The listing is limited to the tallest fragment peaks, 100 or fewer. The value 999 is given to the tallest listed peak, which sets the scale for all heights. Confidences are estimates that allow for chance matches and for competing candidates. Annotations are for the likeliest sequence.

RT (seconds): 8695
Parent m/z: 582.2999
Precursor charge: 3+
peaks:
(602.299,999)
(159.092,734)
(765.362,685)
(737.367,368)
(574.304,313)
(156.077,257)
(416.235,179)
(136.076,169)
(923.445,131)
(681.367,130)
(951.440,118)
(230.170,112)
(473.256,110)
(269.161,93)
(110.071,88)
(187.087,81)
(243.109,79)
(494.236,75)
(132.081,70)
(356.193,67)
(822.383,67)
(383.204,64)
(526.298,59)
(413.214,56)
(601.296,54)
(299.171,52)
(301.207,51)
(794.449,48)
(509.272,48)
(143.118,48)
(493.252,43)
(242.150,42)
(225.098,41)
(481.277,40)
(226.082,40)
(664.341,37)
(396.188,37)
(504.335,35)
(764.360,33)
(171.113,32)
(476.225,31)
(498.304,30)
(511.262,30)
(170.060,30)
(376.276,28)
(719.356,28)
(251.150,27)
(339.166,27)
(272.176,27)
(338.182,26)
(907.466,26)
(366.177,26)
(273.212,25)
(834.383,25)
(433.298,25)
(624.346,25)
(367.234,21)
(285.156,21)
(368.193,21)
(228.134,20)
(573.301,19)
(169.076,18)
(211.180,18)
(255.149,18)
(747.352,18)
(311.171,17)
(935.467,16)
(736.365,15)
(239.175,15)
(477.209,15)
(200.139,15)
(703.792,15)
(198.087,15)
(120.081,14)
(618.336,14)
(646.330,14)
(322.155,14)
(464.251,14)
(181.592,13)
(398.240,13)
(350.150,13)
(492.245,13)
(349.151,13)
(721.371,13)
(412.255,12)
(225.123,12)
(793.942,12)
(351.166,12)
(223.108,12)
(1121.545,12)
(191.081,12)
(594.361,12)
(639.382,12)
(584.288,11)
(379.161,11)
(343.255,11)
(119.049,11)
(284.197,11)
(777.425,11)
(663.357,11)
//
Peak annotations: b4 = 602.299, imm(W) = 159.092, b5 = 765.362, a5 = 737.367, a4 = 574.304, y1 = 156.077, b2 = 416.235, imm(Y) = 136.076, a6 = 923.445, y6 = 681.367, b6 = 951.440, tag ion = 230.170, b3 = 473.256, y2 = 269.161, imm(H) = 110.071, int(QN) = 243.109, y4-17 = 494.236, int(LQN) = 356.193, y3 = 383.204, int(GLQN) = 413.214, int(GLQ) = 299.171, b1 = 301.207, y7 = 794.449, int(LG-28) = 143.118, y4-18 = 493.252, int(LQ) = 242.150, y6-17 = 664.341, int(LG) = 171.113, y4 = 511.262, y2-18 = 251.150, y3-17 = 366.177, a1 = 273.212, y5 = 624.346, int(NL) = 228.134, b5-18 = 747.352, int(NL-28) = 200.139, int(YW-28) = 322.155, int(YW) = 350.150, int(LGLQ) = 412.255, b8 = 1121.545, b4-18 = 584.288, int(LGL) = 284.197, y7-17 = 777.425
Leading candidate: [TMT6plex]-ADGEYWLGLQNLH - confident, 99%
Calculated mass: 1743.8783 Da
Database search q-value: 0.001
Peptide ends: one end was not made by the enzyme
Order not fixed by the main ion series: none

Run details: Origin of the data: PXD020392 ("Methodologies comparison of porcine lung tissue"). Material from Sus scrofa domesticus was analysed. The sample: material: lung tissue; tmt mix: control and hydrogen sulfide inhalation lung samples; fraction: fraction 4. Proteolysis: trypsin. MS2 spectra: HCD, acquired on Orbitrap Fusion Lumos.